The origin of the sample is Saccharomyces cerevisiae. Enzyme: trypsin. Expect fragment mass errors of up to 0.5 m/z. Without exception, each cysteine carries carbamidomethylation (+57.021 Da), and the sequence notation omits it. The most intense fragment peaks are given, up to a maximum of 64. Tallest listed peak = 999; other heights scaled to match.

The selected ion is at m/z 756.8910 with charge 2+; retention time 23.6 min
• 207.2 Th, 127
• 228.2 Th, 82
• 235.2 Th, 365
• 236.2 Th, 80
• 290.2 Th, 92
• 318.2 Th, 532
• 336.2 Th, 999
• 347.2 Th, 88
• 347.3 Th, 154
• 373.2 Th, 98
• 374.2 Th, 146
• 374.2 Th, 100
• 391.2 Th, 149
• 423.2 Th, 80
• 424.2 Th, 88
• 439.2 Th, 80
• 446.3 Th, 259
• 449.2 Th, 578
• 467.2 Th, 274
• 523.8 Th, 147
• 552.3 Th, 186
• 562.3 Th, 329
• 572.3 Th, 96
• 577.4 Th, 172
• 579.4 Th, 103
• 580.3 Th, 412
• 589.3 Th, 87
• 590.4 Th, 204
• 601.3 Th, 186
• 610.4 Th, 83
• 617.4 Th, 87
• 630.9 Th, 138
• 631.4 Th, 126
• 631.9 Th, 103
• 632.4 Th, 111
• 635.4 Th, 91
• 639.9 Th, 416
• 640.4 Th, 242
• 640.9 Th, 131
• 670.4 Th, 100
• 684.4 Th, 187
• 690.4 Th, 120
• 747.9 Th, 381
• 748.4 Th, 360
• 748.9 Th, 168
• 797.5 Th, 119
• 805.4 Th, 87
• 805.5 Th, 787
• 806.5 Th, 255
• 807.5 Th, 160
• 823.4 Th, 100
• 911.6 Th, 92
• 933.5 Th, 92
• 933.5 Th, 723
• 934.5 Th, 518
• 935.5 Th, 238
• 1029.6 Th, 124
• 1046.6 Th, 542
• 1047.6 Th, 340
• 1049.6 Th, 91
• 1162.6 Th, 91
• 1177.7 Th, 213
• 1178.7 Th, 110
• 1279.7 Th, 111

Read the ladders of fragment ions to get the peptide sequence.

With a charge of 2+, the precursor at m/z 756.8910 amounts to 1511.767 Da as a neutral molecule.

From a start of water plus a proton (19.018), the y ions read from the C-terminal end:
y(n) 347.3: +328.3 = residues left unassigned
y(n) 446.3: +99.0 = V
y(n) 577.4: +131.1 = M
y(n) 690.4: +113.0 = L/I
y(n) 805.5: +115.1 = D
y(n) 933.5: +128.0 = K/Q
y(n) 1046.6: +113.1 = L/I
y(n) 1177.7: +131.1 = M
Last y ion to whole peptide (MH+): 335.1 = residues left unassigned

Series: b; read from: N-terminus; start: a proton (1.007):
b2 235.2: +234.2 = a gap, perhaps A + Y, or F + S, or H + P, or M(+15.99) + S
b3 336.2: +101.0 = T
b4 467.2: +131.0 = M
b5 580.3: +113.1 = L/I
b7 823.4: +243.1 = a gap, perhaps D + K/Q, or E + N, or G + W, or R + S

What the steps support is [234.2 Da]TML(K/Q)DLMV[328.3 Da]; they leave the rest open. L is written for L/I.

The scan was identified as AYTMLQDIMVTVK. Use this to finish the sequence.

AY accounts for the 234.2 gap (calc. 234.100).
TVK accounts for the 328.3 gap (calc. 328.211).
The peptide's calculated mass is 1511.773 Da.

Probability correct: 99%
Annotation: y3 at 347.3, y4 at 446.3, y5 at 577.4, y6 at 690.4, y7 at 805.5, y8 at 933.5, y9 at 1046.6, y9^2 at 523.8, y10 at 1177.7, y11^2 at 639.9, b2 at 235.2, b3 at 336.2, b4 at 467.2, b5 at 580.3, b7 at 823.4, y2-H2O at 228.2, y9-NH3 at 1029.6, b3-H2O at 318.2, b4-H2O at 449.2, b5-H2O at 562.3, a2 at 207.2, a4 at 439.2, a5 at 552.3, precursor-H2O^2 at 747.9, y7 iso1 at 806.5, y8 iso1 at 934.5, y9 iso1 at 1047.6, y10 iso1 at 1178.7